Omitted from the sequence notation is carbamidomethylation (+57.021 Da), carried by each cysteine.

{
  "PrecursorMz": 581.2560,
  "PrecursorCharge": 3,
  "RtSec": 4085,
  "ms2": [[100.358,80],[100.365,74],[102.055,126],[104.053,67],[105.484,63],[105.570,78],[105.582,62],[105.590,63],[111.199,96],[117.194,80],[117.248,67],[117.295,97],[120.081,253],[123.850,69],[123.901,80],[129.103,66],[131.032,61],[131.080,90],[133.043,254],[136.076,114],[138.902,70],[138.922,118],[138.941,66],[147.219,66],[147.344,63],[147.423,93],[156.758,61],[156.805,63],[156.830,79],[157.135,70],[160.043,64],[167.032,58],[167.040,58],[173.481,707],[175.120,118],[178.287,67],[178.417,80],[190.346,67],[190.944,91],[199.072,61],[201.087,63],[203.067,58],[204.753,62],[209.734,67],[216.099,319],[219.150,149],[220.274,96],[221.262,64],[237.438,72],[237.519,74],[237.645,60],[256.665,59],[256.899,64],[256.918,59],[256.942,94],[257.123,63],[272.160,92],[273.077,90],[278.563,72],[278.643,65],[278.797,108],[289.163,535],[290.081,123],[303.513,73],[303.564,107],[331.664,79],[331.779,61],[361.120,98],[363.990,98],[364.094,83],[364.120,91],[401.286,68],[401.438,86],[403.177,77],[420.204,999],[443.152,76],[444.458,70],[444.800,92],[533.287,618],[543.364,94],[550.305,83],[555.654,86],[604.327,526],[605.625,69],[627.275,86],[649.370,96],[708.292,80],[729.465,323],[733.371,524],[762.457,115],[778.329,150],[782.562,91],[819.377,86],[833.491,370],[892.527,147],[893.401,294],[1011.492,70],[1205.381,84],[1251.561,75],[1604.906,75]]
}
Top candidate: VFDSEEAACEAIMGGR
Confidence: confident
Mods: only the fixed ones; Chemical formula: C71H112N20O27S2; Calculated mass: 1740.7447 Da; Intensity explained: 37%; Bond coverage: 8 of 15; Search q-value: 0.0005; From protein: Dihydroxy-acid dehydratase (ilvD, Q725Q1); Precursor neutral mass: 1740.746 Da; Stretches of unproven order: V1-A7
Assigned peaks:
- 102.055: Imm-E
- 104.053: Imm-M
- 120.081: Imm-F
- 133.043: Imm-C(cam)
- 175.120: y1
- 219.150: a2
- 289.163: y3
- 361.120: internal-ACE
- 403.177: y4-NH3
- 420.204: y4
- 533.287: y5
- 604.327: y6
- 733.371: y7
- 778.329: b7
- 893.401: y8

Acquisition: Species sampled: Nitratidesulfovibrio vulgaris str. Hildenborough. Sample conditions: strain: Hildenborough DSM 644; material: whole cell pellet; treatment: no sulfamethoxazole; dose: 0 µM; medium: hydrogen, acetate, sulfate; time: day 31, late stationary phase; extract: tryptic digest of crude extract. Protease used: trypsin. Mass spectrometer: Orbitrap Fusion. Fragmentation method: HCD.